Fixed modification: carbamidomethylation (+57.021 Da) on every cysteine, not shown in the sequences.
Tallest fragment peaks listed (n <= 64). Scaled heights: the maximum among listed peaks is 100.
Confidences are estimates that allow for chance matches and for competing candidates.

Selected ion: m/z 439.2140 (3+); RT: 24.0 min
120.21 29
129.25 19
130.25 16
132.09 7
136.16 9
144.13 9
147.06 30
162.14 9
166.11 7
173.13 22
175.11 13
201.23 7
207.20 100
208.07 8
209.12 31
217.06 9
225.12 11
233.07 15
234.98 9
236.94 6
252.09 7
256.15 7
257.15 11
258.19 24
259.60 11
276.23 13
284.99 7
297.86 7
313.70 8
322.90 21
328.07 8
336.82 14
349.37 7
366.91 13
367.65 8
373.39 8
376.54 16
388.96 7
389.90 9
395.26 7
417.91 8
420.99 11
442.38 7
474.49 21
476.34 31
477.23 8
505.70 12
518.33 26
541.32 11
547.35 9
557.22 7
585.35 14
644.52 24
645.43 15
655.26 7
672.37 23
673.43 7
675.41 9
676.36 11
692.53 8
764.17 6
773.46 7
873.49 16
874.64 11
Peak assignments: 147.06 = y1 | 276.23 = y2 | 476.34 = y4 | 547.35 = y5 | 644.52 = y6 | 322.90 = y6++ | 873.49 = y8 | 505.70 = y9++ | 541.32 = y10++ | 557.22 = b5 | 672.37 = b6 | 336.82 = b6++ | 420.99 = b8++ | 585.35 = b11++ | 258.19 = y2-H2O | 313.70 = y6-H2O++ | 655.26 = b6-NH3 | 207.20 = a2 | 120.21 = imm F | 477.23 = y4 13C | 673.43 = b6 13C | 874.64 = y8 13C
Putative IDs:
1) SFAHNDPASLEK (0.99)
Mods: none | Formula: C57H86N16O20 | Calculated mass: 1314.6204 Da | Error: -0.2 ppm | Share of listed intensity explained: 49% | Bond coverage: 9 of 11 | Protein match: 8-amino-7-oxononanoate synthase (rkpG, A0A1S1P5A9) | Observed mass: 1314.620 Da

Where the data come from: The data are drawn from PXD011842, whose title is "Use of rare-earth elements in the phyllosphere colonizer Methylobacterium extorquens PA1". organism=Methylorubrum extorquens PA1. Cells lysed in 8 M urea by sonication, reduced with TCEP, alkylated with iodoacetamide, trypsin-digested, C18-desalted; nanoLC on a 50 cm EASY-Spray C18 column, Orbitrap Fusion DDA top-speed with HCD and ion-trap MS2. Conditions of this sample: strain: PA1; material: bacterial cells. Enzyme: trypsin. Measured on Orbitrap Fusion (HCD). Expect fragment mass errors of up to 0.5 m/z.